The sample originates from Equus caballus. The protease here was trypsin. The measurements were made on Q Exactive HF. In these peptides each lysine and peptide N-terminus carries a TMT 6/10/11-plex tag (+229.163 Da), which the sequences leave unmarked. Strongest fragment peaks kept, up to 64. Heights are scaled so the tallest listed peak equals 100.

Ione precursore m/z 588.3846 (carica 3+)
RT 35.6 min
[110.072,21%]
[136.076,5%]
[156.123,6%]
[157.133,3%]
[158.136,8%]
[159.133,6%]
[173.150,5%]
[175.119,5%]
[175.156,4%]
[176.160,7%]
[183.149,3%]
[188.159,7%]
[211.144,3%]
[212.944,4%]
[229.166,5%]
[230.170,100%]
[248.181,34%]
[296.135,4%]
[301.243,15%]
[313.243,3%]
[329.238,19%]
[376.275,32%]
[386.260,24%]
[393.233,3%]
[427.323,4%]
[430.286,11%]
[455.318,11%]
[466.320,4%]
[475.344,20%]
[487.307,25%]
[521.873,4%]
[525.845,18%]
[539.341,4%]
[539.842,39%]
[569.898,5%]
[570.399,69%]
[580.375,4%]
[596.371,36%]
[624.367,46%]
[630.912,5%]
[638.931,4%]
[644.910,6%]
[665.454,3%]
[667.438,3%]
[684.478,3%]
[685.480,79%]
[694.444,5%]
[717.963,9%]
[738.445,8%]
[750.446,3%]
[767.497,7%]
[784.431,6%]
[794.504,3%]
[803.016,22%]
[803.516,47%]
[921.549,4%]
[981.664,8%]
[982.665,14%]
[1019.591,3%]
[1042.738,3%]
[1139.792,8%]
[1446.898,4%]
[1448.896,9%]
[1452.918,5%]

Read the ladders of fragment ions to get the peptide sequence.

The precursor sits at m/z 588.3846 with charge 3+, so the neutral mass is 1762.132 Da.

The y ladder begins at 19.018 (water plus a proton) and is read from the C-terminus:
y1 376.275: +357.257 = K(+229.16)
y2 475.344: +99.069 = V
y4 685.480: +210.136 = possibly L/I + P (order not shown)
y5 1042.738: +357.258 = K(+229.16)
y6 1139.792: +97.054 = P
From the last y ion to the intact peptide (MH+): 623.35 = unidentified residues

b fragments, read from the N-terminus, starting with one proton (1.007):
b1 329.238: +328.231 = V with the terminal +229.16
b2 430.286: +101.048 = T
b3 487.307: +57.021 = G
b4 624.367: +137.060 = H

The steps fix VTGHPK{210.136}VK, where a mass stands for residues that they leave open.

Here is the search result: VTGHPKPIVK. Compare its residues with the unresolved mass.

210.136: PI, 210.137 by calculation
Calculated mass 1762.144 Da; observed 1762.132 Da.

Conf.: 99%
What each peak is: H immonium 110.072; internal PI-CO 183.149; internal PI 211.144; intact tag 230.170; internal TGH 296.135; a1 301.243; b1 329.238; y1 376.275; internal PK-CO 427.323; b2 430.286; internal PK 455.318; y2 475.344; b3 487.307; y5++ 521.873; b6++ 539.842; y6++ 570.399; a4 596.371; b4 624.367; y7++ 638.931; b8++ 644.910; internal PKPI 665.454; y8++ 667.438; y4 685.480; b9++ 694.444; y9++ 717.963; y5 1042.738; y6 1139.792